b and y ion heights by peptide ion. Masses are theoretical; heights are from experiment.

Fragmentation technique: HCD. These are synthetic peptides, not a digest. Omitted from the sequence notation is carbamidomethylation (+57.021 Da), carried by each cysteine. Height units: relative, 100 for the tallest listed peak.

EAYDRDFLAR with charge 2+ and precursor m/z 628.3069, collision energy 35
175.119 (95) y(1)+ / 201.087 (17) b(2)+
246.156 (16) y(2)+ / 318.143 (3) b(5)++
359.240 (11) y(3)+ / 389.222 (100) y(6)++
446.735 (6) y(7)++ / 506.309 (75) y(4)+
528.267 (7) y(8)++ / 563.786 (59) y(9)++
621.336 (35) y(5)+ / 635.278 (9) b(5)+
750.305 (43) b(6)+ / 897.374 (20) b(7)+
1010.458 (20) b(8)+ / 1081.495 (28) b(9)+

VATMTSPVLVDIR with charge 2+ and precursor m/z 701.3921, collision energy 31
171.113 (23) b(2)+ / 175.119 (5) y(1)+
272.160 (35) b(3)+ / 288.203 (52) y(2)+
403.230 (11) y(3)+ / 406.255 (10) y(7)++
449.771 (2) y(8)++ / 502.298 (7) y(4)+
504.249 (2) b(5)+ / 591.281 (2) b(6)+
615.382 (8) y(5)+ / 714.451 (4) y(6)+
811.504 (100) y(7)+ / 898.536 (59) y(8)+
999.583 (77) y(9)+ / 1130.624 (20) y(10)+
1231.672 (15) y(11)+ / 1302.709 (3) y(12)+

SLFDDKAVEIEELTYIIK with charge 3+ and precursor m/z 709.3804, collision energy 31
147.113 (40) y(1)+ / 201.123 (100) b(2)+
260.197 (50) y(2)+ / 348.192 (7) b(3)+
373.281 (30) y(3)+ / 375.742 (7) y(6)++
503.248 (7) b(9)++ / 536.344 (40) y(4)+
624.311 (7) b(11)++ / 637.392 (73) y(5)+
706.341 (10) b(6)+ / 750.476 (50) y(6)+
774.948 (7) y(13)++ / 777.378 (47) b(7)+
832.461 (13) y(14)++ / 876.446 (30) b(8)+
879.519 (80) y(7)+ / 889.975 (10) y(15)++
963.509 (47) y(16)++ / 1005.489 (87) b(9)+
1008.561 (80) y(8)+ / 1118.573 (20) b(10)+
1121.645 (33) y(9)+ / 1247.615 (7) b(11)+
1250.688 (40) y(10)+ / 1349.756 (17) y(11)+
1376.658 (7) b(12)+ / 1420.793 (13) y(12)+

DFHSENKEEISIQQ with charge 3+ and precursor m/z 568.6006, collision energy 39
147.076 (100) y(1)+ / 263.103 (1) b(2)+
275.135 (5) y(2)+ / 400.162 (46) b(3)+
429.691 (2) b(7)++ / 487.194 (15) b(4)+
494.212 (8) b(8)++ / 558.733 (13) b(9)++
615.275 (6) b(10)++ / 616.236 (14) b(5)+
658.791 (5) b(11)++ / 730.279 (25) b(6)+
858.374 (6) b(7)+ / 987.417 (4) b(8)+
1116.459 (10) b(9)+ / 1229.543 (2) b(10)+
1316.575 (2) b(11)+

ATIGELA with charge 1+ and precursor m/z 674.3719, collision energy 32
173.092 (28) b(2)+ / 203.139 (57) y(2)+
286.176 (12) b(3)+ / 332.182 (5) y(3)+
343.198 (100) b(4)+ / 389.203 (9) y(4)+
472.240 (47) b(5)+ / 502.287 (11) y(5)+
585.324 (7) b(6)+

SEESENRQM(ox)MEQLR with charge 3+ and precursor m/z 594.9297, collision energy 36
175.119 (37) y(1)+ / 217.082 (100) b(2)+
288.203 (7) y(2)+ / 346.124 (7) b(3)+
416.262 (27) y(3)+ / 545.304 (20) y(4)+
554.273 (5) y(8)++ / 611.295 (27) y(9)++
675.816 (17) y(10)++ / 676.345 (22) y(5)+
719.332 (66) y(11)++ / 783.854 (85) y(12)++
823.380 (5) y(6)+ / 848.375 (7) y(13)++
951.439 (2) y(7)+

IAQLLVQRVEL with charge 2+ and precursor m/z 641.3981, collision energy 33
132.102 (5) y(1)+ / 185.128 (46) b(2)+
261.145 (16) y(2)+ / 313.187 (96) b(3)+
372.224 (2) y(6)++ / 426.271 (29) b(4)+
461.795 (5) b(8)++ / 516.314 (21) y(4)+
539.355 (9) b(5)+ / 638.424 (2) b(6)+
644.373 (54) y(5)+ / 743.441 (100) y(6)+
856.525 (98) y(7)+ / 922.583 (9) b(8)+
969.609 (69) y(8)+ / 1021.652 (9) b(9)+
1097.668 (21) y(9)+ / 1150.694 (3) b(10)+
1168.705 (14) y(10)+

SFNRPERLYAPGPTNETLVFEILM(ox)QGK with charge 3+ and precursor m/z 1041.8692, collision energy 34
147.113 (33) y(1)+ / 204.134 (61) y(2)+
235.108 (12) b(2)+ / 332.193 (39) y(3)+
366.177 (12) b(6)++ / 479.228 (36) y(4)+
505.252 (24) b(4)+ / 582.301 (9) b(9)++
592.312 (24) y(5)+ / 617.820 (18) b(10)++
694.857 (12) b(12)++ / 731.347 (18) b(6)+
850.929 (12) b(15)++ / 915.450 (27) b(16)++
945.487 (12) y(17)++ / 965.974 (27) b(17)++
981.507 (12) y(8)+ / 1000.532 (21) b(8)+
1022.516 (39) b(18)++ / 1072.050 (64) b(19)++
1145.584 (30) b(20)++ / 1197.130 (67) y(21)++
1210.106 (100) b(21)++ / 1234.633 (15) b(10)+
1266.648 (21) b(22)++ / 1310.178 (42) y(23)++

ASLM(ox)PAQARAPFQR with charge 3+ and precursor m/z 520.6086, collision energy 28
159.076 (2) b(2)+ / 272.160 (4) b(3)+
419.196 (4) b(4)+ / 522.789 (2) y(9)++
571.315 (100) y(10)++ / 644.833 (26) y(11)++
701.375 (7) y(12)++ / 744.891 (2) y(13)++

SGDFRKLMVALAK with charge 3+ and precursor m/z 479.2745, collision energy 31
145.061 (33) b(2)+ / 147.113 (100) y(1)+
218.150 (37) y(2)+ / 260.088 (20) b(3)+
331.234 (13) y(3)+ / 346.180 (6) b(6)++
402.271 (37) y(4)+ / 402.722 (30) b(7)++
468.242 (19) b(8)++ / 501.340 (34) y(5)+
515.334 (5) y(9)++ / 517.776 (11) b(9)++
553.295 (23) b(10)++ / 588.868 (53) y(10)++
609.837 (12) b(11)++ / 632.380 (33) y(6)+
646.381 (51) y(11)++ / 674.892 (50) y(12)++
691.352 (20) b(6)+ / 745.464 (9) y(7)+
804.436 (12) b(7)+

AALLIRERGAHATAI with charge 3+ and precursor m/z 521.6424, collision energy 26
132.102 (56) y(1)+ / 143.081 (6) b(2)+
203.139 (71) y(2)+ / 256.166 (2) b(3)+
304.187 (10) y(3)+ / 375.224 (2) y(4)+
526.322 (4) b(10)++ / 594.852 (44) b(11)++
597.839 (2) y(11)++ / 630.370 (46) b(12)++
654.381 (6) y(12)++ / 680.894 (73) b(13)++
710.923 (12) y(13)++ / 716.413 (100) b(14)++
746.441 (4) y(14)++

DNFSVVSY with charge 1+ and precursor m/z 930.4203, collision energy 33
182.081 (4) y(1)+ / 230.077 (100) b(2)+
269.113 (12) y(2)+ / 368.182 (4) y(3)+
377.146 (42) b(3)+ / 464.178 (34) b(4)+
563.246 (9) b(5)+ / 662.314 (3) b(6)+